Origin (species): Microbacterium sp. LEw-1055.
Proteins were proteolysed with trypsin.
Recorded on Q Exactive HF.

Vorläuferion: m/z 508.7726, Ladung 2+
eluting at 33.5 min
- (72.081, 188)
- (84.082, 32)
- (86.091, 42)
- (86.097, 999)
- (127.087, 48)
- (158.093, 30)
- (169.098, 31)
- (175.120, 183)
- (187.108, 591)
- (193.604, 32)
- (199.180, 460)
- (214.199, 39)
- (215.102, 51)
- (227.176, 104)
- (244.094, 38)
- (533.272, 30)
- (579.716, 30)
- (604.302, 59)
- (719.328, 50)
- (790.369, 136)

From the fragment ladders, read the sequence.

The neutral mass of the precursor (m/z 508.7726, 2+) is 1015.531 Da.

y ladder, starting at 19.018 for water plus a proton, read from the C-terminus:
y1 175.120: +156.102 = R
y ion 533.272: +358.152 = a gap, not read here
y ion 604.302: +71.030 = A
y ion 719.328: +115.026 = D
y ion 790.369: +71.041 = A
Between the last y ion and the whole peptide (MH+): 226.17 = perhaps L/I + L/I

So far the sequence reads [gap 226.17]ADA[gap 358.152]R, with masses in place of the unread parts.

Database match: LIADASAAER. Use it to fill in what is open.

226.17 = LI (calculated 226.168)
358.152 = SAAE (calculated 358.149)
Whole peptide: calculated 1015.530 Da, measured 1015.531.

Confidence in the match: 99%
Explained peaks: {"imm L/I": 86.10, "y1-NH3+": 158.09, "y1+": 175.12, "a2+": 199.18, "b2+": 227.18, "y5+": 533.27, "y6+": 604.30, "y7+": 719.33, "y8+": 790.37}